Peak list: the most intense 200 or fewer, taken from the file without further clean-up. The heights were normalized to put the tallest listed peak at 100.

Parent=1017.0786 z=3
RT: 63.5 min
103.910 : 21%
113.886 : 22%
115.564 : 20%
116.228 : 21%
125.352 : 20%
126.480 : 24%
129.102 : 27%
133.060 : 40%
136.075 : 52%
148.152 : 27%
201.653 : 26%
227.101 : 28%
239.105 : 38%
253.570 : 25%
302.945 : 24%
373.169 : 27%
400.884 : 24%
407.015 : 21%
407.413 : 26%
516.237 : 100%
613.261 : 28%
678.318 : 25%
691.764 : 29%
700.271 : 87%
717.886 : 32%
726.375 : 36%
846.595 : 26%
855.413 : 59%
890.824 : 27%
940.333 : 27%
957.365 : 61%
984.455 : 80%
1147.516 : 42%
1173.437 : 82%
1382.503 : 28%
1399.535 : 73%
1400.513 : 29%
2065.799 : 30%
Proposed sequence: KAGGSDPLEEYC(+57.02)NDNPETDEC(+57.02)RTYDN
Estimated confidence: highly likely
Molecular formula: C122H181N35O53S2; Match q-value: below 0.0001; Neutral mass: 3048.214 Da; Order not shown by the fragments: K1-D6, P7-L8, C12-N15, P16-E17, T18-D19, E20-D25
Fragment matches: [(133.060, "y1"), (957.365, "y7"), (1173.437, "y9"), (1399.535, "y11"), (700.271, "y11++"), (516.237, "b6"), (726.375, "b8"), (855.413, "b9"), (984.455, "b10"), (1147.516, "b11"), (940.333, "y7-NH3"), (1382.503, "y11-NH3"), (227.101, "internal PE"), (136.075, "immonium Y")]

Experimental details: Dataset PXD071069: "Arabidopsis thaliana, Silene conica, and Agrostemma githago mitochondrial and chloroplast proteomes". Percoll-gradient chloroplasts from rosette leaves; lysis with PreOmics iST buffer, S-trap trypsin digestion; nanoLC (EASY-nLC 1200, Aurora 25 cm C18, 160 min gradient) on Q Exactive HF, positive ESI, data-dependent top-12 MS/MS; label-free quantification. The sample: organism: Arabidopsis thaliana; strain: Col-0; material: purified chloroplasts from rosette leaves; time: about 9 weeks after sowing; medium: potting mix, short day (10 h light); extract: PreOmics iST lysis, S-trap tryptic digest. Protease used: trypsin. The fragmentation method was HCD, and the measurements were made on Q Exactive HF.